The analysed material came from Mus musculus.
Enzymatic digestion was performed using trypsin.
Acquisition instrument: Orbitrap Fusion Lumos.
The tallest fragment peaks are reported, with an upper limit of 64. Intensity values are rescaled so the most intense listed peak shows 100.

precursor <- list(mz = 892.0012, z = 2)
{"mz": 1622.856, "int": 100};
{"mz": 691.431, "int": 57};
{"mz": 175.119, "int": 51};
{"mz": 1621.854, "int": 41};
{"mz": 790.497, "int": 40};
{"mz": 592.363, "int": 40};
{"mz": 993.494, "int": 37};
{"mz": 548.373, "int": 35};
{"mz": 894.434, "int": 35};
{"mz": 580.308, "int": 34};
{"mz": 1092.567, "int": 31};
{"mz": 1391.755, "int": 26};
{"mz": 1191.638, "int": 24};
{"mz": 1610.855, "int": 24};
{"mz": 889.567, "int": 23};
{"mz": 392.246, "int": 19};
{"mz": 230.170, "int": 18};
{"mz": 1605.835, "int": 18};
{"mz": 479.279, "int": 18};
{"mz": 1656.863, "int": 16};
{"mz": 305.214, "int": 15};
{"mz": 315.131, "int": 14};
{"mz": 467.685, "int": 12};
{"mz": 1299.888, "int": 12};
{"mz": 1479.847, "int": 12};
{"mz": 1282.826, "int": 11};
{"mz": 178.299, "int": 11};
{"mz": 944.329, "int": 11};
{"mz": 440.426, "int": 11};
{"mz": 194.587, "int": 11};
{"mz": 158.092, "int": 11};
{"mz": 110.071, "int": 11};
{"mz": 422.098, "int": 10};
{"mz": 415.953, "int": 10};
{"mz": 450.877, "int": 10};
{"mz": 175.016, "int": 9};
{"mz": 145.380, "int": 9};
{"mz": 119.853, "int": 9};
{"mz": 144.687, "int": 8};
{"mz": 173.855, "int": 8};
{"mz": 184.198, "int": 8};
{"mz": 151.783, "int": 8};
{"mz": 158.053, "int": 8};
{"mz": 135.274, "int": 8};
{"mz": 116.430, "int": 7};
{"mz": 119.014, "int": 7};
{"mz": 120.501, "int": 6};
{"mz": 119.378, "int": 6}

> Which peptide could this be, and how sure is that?
(+304.21)-SSLVVVGQEYLER (0.99)

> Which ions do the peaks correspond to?
158.092 (y1-17), 175.119 (y1), 305.214 (whole tag), 315.131 (GQE internal), 392.246 (b1), 479.279 (b2), 580.308 (y4), 592.363 (b3), 691.431 (b4), 790.497 (b5), 889.567 (b6), 894.434 (y7), 993.494 (y8), 1092.567 (y9), 1191.638 (y10), 1391.755 (y12), 1479.847 (b11)

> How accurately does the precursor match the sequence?
The expected m/z is 891.9997, making the error +1.7 ppm.

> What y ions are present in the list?
y1, y4, y7, y8, y9, y10 and y12.

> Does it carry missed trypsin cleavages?
Zero.